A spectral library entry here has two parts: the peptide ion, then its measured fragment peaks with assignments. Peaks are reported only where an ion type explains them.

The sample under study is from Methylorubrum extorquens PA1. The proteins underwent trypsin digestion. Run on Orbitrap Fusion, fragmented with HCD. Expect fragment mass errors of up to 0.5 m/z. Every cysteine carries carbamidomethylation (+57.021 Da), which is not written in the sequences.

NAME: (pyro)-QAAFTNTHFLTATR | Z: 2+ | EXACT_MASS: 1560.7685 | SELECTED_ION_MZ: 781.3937
m=120.15 h=1.00 "imm(F)"
m=183.03 h=0.17 "b2"
m=226.17 h=0.23 "a3"
m=347.18 h=0.34 "y3"
m=401.25 h=0.20 "b4"
m=423.33 h=0.25 "y7^2+"
m=448.34 h=0.86 "y4"
m=473.93 h=0.29 "y8^2+"
m=502.19 h=0.23 "b5"
m=561.45 h=0.71 "y5"
m=562.54 h=0.19 "y5 iso1"
m=654.97 h=0.44 "y11^2+"
m=708.47 h=0.74 "y6"
m=717.29 h=0.22 "b7"
m=845.41 h=0.72 "y7"
m=846.59 h=0.46 "y7 iso1"
m=946.60 h=0.45 "y8"
m=947.52 h=0.20 "y8 iso1"
m=1060.51 h=0.51 "y9"
m=1061.54 h=0.35 "y9 iso1"
m=1161.65 h=0.31 "y10"
m=1370.64 h=0.20 "b13-NH3"
Match confidence: 99%

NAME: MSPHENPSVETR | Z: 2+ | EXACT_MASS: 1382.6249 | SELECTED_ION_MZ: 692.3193
m=276.24 h=0.16 "y2"
m=405.20 h=0.06 "y3"
m=582.54 h=0.08 "b5"
m=583.40 h=1.00 "y10^2+"
m=626.83 h=0.09 "y11^2+"
m=683.58 h=0.26 "prec-H2O^2+"
m=688.38 h=0.33 "y6"
m=689.39 h=0.09 "y6 iso1"
m=696.44 h=0.08 "b6"
m=802.55 h=0.19 "y7"
m=803.43 h=0.07 "y7 iso1"
m=931.56 h=0.22 "y8"
m=932.41 h=0.09 "y8 iso1"
m=1068.54 h=0.12 "y9"
m=1069.59 h=0.07 "y9 iso1"
Match confidence: 99%

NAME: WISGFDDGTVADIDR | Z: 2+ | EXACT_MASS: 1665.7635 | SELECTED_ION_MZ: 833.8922
m=120.19 h=0.23 "imm(F)"
m=157.07 h=0.11 "y1-H2O"
m=175.15 h=0.12 "y1"
m=272.16 h=1.00 "a2"
m=290.04 h=0.09 "y2"
m=300.22 h=0.36 "b2"
m=387.29 h=0.11 "b3"
m=444.35 h=0.08 "b4"
m=563.42 h=0.15 "a5"
m=589.43 h=0.13 "y5"
m=846.68 h=0.18 "y8"
m=1076.63 h=0.10 "y10"
m=1367.62 h=0.09 "y13"
Match confidence: 99%

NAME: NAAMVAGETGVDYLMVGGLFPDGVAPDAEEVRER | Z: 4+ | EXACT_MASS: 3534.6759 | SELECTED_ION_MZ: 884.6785
m=136.19 h=0.11 "imm(Y)"
m=186.12 h=0.13 "b2"
m=257.00 h=0.20 "b3"
m=487.14 h=0.09 "b5"
m=558.19 h=0.14 "b6"
m=598.30 h=0.11 "b7-NH3"
m=640.21 h=0.14 "b13^2+"
m=664.53 h=0.78 "y12^2+"
m=770.61 h=1.00 "y14^2+"
m=831.22 h=0.07 "b17-H2O^2+"
m=840.62 h=0.13 "b17^2+"
m=900.59 h=0.14 "y16^2+"
m=929.30 h=0.60 "y17^2+"
m=957.74 h=0.84 "y18^2+"
m=1006.92 h=0.23 "y19^2+"
m=1072.96 h=0.18 "y20^2+"
m=1116.58 h=0.19 "b12"
m=1268.28 h=0.14 "y23^2+"
m=1279.50 h=0.09 "b13"
Match confidence: 99%

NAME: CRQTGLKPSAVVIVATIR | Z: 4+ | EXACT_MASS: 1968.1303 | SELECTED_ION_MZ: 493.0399
m=157.16 h=0.23 "y1-H2O"
m=175.14 h=0.34 "y1"
m=317.11 h=0.13 "b2"
m=389.30 h=0.39 "y3"
m=460.25 h=1.00 "y4"
m=461.25 h=0.34 "y4 iso1"
m=546.34 h=0.12 "b4"
m=559.41 h=0.84 "y5"
m=560.29 h=0.34 "y5 iso1"
m=600.19 h=0.69 "b11^2+"
m=627.59 h=0.46 "y12^2+"
m=649.61 h=0.66 "b12^2+"
m=672.51 h=0.37 "y6"
m=716.50 h=0.42 "b6"
m=717.45 h=0.23 "b6 iso1"
m=844.43 h=0.16 "b7"
Match confidence: 99%